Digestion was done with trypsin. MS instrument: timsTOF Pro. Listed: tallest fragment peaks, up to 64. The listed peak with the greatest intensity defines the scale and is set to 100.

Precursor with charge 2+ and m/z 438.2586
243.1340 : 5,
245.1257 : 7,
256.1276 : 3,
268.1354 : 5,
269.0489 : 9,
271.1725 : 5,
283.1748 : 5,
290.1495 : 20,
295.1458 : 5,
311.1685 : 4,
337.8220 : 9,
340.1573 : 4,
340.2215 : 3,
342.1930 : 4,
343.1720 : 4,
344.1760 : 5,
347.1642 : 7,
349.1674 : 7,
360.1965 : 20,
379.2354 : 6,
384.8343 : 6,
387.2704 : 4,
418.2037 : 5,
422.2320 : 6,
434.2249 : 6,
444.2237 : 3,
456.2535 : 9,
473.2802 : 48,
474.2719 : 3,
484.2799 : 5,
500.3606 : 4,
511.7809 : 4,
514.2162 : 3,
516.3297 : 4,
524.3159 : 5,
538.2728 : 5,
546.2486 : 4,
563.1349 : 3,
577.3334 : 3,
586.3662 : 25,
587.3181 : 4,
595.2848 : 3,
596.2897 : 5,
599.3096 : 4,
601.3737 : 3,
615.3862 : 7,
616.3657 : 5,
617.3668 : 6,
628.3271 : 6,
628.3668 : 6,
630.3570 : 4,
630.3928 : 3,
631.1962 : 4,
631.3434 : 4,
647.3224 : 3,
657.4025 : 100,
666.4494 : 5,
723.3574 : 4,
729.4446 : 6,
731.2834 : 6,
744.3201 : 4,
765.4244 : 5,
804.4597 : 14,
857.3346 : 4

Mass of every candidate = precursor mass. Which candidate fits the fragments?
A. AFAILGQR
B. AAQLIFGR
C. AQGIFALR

Answer: A
Tally of matched b and y ions: 6 for A, 1 for B and 1 for C.

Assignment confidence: 99%
Fragment matches: 290.1495 is b3; 343.1720 is y3-NH3; 360.1965 is y3; 456.2535 is y4-NH3; 473.2802 is y4; 586.3662 is y5; 657.4025 is y6; 804.4597 is y7